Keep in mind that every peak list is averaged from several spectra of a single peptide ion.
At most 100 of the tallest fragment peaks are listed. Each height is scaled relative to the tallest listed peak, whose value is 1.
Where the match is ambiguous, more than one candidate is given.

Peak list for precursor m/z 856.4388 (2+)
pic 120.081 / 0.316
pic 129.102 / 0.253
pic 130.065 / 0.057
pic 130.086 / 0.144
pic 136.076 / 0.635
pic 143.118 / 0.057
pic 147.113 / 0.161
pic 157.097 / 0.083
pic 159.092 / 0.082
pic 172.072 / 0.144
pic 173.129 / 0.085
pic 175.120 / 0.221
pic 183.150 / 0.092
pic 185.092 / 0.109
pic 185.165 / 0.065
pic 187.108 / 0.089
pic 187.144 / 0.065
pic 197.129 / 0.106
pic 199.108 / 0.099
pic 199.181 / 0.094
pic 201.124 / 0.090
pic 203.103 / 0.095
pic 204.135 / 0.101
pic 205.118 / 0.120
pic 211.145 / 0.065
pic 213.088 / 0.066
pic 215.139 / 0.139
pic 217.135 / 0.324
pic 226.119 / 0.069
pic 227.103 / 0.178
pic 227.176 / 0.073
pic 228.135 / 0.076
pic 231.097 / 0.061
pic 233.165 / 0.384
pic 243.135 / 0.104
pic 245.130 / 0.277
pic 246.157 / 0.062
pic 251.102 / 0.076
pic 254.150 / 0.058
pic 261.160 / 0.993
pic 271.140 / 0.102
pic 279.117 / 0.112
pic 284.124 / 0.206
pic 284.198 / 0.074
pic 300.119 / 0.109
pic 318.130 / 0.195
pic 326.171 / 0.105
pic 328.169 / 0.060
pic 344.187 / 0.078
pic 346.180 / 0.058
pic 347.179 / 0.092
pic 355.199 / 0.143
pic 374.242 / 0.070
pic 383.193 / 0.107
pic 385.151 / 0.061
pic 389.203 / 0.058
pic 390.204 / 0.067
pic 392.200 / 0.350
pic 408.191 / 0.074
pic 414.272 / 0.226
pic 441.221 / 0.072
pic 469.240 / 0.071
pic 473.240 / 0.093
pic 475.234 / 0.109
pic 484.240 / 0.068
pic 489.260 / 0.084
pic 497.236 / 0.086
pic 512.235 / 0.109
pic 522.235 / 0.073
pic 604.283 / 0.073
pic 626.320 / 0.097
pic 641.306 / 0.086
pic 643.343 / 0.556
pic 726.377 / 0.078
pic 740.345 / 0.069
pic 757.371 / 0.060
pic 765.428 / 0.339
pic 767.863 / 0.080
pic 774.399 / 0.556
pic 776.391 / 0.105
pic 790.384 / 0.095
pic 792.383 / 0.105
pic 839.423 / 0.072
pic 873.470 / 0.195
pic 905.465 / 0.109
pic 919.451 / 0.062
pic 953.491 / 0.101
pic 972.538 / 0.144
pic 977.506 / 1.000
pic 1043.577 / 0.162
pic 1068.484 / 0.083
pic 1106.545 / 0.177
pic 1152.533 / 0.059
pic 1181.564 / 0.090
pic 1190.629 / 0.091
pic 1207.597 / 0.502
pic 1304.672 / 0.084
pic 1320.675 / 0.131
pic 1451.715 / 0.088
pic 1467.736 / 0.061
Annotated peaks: 120.081 [immonium F]; 136.076 [immonium Y]; 175.120 [y1]; 217.135 [a2]; 245.130 [b2]; 408.191 [b3]; 441.221 [y3]; 522.235 [b4]; 740.345 [b6]; 757.371 [y6-NH3]; 774.399 [y6]; 839.423 [b7]; 873.470 [y7]; 972.538 [y8]; 1043.577 [y9]; 1190.629 [y10]; 1304.672 [y11]; 1467.736 [y12]
First choice: PFYNFAVVPHVHER, near certain
PTMs: none; Chemical formula: C82H114N22O19; Calculated mass: 1710.8631 Da; Matched intensity: 23%; Organism: Escherichia coli; Order not fixed by the main ion series: P1-F2, P9-V11, H12-E13

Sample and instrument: The specimen is from Escherichia coli. Fragmentation was done with HCD.